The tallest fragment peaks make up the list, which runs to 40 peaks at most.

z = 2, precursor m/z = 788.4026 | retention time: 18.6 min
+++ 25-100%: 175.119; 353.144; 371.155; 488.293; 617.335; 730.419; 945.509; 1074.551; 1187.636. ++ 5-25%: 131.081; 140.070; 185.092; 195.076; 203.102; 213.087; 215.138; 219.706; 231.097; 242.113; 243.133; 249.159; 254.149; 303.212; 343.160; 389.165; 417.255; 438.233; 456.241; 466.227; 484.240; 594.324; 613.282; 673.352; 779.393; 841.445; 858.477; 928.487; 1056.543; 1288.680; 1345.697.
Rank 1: ETGTLESQLEANKR
Certainty: 99%
Could also be: none close
Modified residues: none
Molecular formula: C64H110N20O26
Monoisotopic mass: 1574.7900 Da
Precursor mass error: +0.4 ppm
Intensity explained: 79%
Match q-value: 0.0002
Residues the ladder does not order: E1-T2
Annotation: y1 175.119, a2 203.102, b2-H2O 213.087, internal TL 215.138, b2 231.097, internal LE 243.133, y2 303.212, b4-H2O 371.155, b4 389.165, y3 417.255, b5-H2O 484.240, y4 488.293, y10++ 594.324, b6-H2O 613.282, y5 617.335, y12++ 673.352, y6 730.419, precursor-H2O++ 779.393, y7-NH3 841.445, y7 858.477, y8-NH3 928.487, y8 945.509, y9-H2O 1056.543, y9 1074.551, y10 1187.636, y11 1288.680, y12 1345.697

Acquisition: Protease: trypsin. The instrument was Q Exactive HF, and the fragmentation method was HCD.